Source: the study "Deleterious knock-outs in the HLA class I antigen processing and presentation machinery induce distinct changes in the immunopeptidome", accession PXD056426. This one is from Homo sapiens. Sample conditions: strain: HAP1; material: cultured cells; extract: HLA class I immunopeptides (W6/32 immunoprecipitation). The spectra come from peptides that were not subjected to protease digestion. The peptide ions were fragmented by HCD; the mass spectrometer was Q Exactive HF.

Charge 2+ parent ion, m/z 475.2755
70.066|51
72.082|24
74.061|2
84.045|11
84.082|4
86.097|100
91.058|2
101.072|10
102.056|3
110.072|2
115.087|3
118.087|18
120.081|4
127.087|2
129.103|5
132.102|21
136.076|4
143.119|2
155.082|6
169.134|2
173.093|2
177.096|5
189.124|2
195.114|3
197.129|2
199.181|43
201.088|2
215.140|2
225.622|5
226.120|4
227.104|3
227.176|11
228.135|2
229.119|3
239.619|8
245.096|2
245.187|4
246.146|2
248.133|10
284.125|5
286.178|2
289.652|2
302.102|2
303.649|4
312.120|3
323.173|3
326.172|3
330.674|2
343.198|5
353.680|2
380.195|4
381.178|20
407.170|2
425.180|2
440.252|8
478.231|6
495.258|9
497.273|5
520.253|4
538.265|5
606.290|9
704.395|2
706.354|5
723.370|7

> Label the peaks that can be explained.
[(86.10, "Imm-L/I"), (70.07, "Imm-P"), (199.18, "a2"), (72.08, "Imm-V"), (381.18, "internal PEGP"), (118.09, "y1"), (84.05, "Imm-E-18"), (227.18, "b2"), (101.07, "Imm-Q"), (606.29, "internal PEGPPQ"), (440.25, "y4"), (723.37, "y7"), (478.23, "internal PEGPP"), (155.08, "internal GP"), (497.27, "y5"), (343.20, "y3"), (284.13, "internal PEG"), (226.12, "internal PQ"), (380.20, "internal GPPQ"), (195.11, "internal PP"), (229.12, "y2-17"), (227.10, "internal PE"), (323.17, "internal PPQ"), (102.06, "Imm-E"), (326.17, "y3-17"), (228.14, "y2-18"), (127.09, "internal GP-28"), (246.15, "y2"), (704.40, "b7")]

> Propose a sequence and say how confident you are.
  LIPEGPPQV (confidence 99%)

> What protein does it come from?
Homocysteine-responsive endoplasmic reticulum-resident ubiquitin-like domain member 2 protein (HERPUD2, Q9BSE4), residues 396 to 404.